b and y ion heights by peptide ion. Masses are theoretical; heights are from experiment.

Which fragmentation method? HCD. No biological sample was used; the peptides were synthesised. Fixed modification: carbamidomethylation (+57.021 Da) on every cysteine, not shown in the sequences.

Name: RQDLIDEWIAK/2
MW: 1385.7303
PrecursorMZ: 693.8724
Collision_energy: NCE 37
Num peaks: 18
147.113 44 y_1
218.150 51 y_2
285.167 4 b_2
313.685 1 b_5^2
331.234 11 y_3
371.198 2 b_6^2
400.194 24 b_3
513.278 14 b_4
517.313 4 y_4
528.759 3 b_8^2
585.301 1 b_9^2
626.362 16 b_5
646.356 2 y_5
741.389 68 b_6
870.432 100 b_7
1056.511 47 b_8
1169.595 7 b_9
1240.632 4 b_10

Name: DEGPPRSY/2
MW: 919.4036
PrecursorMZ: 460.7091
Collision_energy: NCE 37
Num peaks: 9
182.081 5 y_1
245.077 28 b_2
269.113 2 y_2
302.098 4 b_3
310.164 15 y_5^2
425.214 10 y_3
522.267 83 y_4
619.320 37 y_5
676.341 100 y_6

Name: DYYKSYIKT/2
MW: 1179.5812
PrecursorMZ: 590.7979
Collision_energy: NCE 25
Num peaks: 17
120.066 20 y_1
248.160 100 y_2
279.098 69 b_2
361.245 9 y_3
370.221 2 y_6^2
442.161 18 b_3
451.753 48 y_7^2
531.269 19 b_8^2
533.284 49 y_8^2
570.256 6 b_4
611.340 23 y_5
657.288 6 b_5
739.435 21 y_6
820.351 20 b_6
902.498 31 y_7
933.435 72 b_7
1061.530 6 b_8

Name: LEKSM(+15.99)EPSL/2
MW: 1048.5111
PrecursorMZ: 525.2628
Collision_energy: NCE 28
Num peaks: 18
132.102 29 y_1
219.134 23 y_2
243.134 58 b_2
316.187 94 y_3
367.673 8 b_6^2
371.229 5 b_3
416.199 33 b_7^2
445.229 7 y_4
458.261 4 b_4
459.715 32 b_8^2
468.721 2 y_8^2
605.296 13 b_5
679.297 5 y_6
734.339 90 b_6
807.392 100 y_7
831.392 5 b_7
918.424 49 b_8
936.434 53 y_8